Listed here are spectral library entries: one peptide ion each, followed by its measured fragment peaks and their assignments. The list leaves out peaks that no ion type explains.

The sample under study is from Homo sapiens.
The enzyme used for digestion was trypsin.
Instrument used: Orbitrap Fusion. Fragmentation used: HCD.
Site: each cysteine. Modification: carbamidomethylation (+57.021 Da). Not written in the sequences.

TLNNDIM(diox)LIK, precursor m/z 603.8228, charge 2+
129.10	20	y1-H2O
130.09	41	y1-NH3
147.11	119	y1
187.14	999	a2
215.14	132	b2
229.09	23	NN internal
230.08	12	ND internal
260.20	76	y2
277.12	38	IM(diox) internal
344.12	69	NND internal
373.28	23	y3
390.21	41	IM(diox)L internal
392.15	23	DIM(diox) internal
457.20	47	LNND internal
505.23	40	DIM(diox)L internal
506.19	44	NDIM(diox) internal
536.31	155	y4
649.39	114	y5
764.42	103	y6
861.43	20	y7-NH3
878.46	156	y7
975.48	164	y8-NH3
992.51	562	y8
1105.59	18	y9
Conf.: probable